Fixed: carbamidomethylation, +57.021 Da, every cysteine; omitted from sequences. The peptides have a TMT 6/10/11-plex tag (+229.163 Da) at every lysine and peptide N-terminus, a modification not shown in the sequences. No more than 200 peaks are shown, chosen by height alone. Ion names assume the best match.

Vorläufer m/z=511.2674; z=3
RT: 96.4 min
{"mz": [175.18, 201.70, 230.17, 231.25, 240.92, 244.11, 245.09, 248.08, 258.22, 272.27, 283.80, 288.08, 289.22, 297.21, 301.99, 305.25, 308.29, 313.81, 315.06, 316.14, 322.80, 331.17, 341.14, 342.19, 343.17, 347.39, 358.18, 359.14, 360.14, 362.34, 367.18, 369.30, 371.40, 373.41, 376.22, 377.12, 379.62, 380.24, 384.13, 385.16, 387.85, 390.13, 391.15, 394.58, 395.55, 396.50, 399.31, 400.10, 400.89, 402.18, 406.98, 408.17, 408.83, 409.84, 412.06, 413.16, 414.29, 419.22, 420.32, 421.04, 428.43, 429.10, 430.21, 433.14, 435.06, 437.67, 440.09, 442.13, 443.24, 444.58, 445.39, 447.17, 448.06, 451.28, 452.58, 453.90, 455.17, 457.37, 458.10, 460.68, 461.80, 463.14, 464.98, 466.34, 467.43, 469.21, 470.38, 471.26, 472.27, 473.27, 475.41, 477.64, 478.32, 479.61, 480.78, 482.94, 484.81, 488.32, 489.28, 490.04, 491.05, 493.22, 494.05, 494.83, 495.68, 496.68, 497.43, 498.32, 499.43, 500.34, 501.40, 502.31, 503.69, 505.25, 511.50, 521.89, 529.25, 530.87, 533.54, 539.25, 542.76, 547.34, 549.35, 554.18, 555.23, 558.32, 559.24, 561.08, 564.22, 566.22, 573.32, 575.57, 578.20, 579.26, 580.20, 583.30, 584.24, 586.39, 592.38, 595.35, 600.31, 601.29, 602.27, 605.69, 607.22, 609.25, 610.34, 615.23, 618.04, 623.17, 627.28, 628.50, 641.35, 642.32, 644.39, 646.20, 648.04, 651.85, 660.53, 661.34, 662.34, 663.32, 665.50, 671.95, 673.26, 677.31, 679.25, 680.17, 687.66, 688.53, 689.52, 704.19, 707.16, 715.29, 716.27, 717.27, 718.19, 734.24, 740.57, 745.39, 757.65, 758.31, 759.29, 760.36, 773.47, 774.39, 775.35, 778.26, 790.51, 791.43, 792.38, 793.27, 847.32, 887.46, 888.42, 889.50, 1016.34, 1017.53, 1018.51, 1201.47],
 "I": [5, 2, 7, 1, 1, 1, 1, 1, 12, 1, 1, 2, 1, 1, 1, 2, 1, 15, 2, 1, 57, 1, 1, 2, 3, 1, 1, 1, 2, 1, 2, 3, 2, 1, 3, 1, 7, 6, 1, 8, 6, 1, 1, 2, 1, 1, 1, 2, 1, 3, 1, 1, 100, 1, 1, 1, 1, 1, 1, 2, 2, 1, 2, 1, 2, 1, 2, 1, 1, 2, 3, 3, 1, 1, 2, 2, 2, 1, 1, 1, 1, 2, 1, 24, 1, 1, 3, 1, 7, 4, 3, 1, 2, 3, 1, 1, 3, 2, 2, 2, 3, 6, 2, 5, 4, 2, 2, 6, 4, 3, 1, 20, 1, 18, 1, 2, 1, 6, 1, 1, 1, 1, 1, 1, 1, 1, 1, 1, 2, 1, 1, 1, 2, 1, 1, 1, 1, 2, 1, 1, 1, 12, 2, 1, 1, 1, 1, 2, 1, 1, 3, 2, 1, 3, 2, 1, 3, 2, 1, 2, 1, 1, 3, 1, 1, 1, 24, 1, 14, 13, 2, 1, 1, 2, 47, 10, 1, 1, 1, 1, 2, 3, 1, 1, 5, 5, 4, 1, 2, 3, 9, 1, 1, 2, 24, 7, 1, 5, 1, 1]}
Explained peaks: 175.18: y1+ | 258.22: y4++ | 313.81: y5-H2O++ | 322.80: y5++ | 343.17: b1+ | 380.24: y6++ | 385.16: y3-NH3+ | 402.18: y3+ | 408.83: y7++ | 466.34: y8++ | 472.27: b2+ | 498.32: y4-NH3+ | 505.25: precursor-H2O+++ | 530.87: y9++ | 601.29: b3+ or b9++ | 679.25: b10++ | 716.27: b4+ | 717.27: b4+ iso1 | 773.47: b5+ | 888.42: b6+ | 889.50: b6+ iso1 | 1017.53: b7+ | 1018.51: b7+ iso1
Peptide call: LEEDGDELARR (high)
Modifications: only the fixed ones | Intensity explained: 55% | Cleavages seen: 9 of 10 | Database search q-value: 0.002 | Neutral mass: 1530.780 Da | Stretches of unproven order: A9-R10

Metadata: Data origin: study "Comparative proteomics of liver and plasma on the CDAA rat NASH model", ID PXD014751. Taxonomy: Rattus norvegicus. Recorded for this sample: strain: Han Wistar (RjHan:WI); time: 12 weeks on diet; diet: CDAA and CSAA animals mixed in one TMT plex. The sample was digested using trypsin. The measurements used Orbitrap Fusion Lumos as the mass spectrometer and CID for fragmentation. The fragment scans are low resolution (about ±0.5 m/z).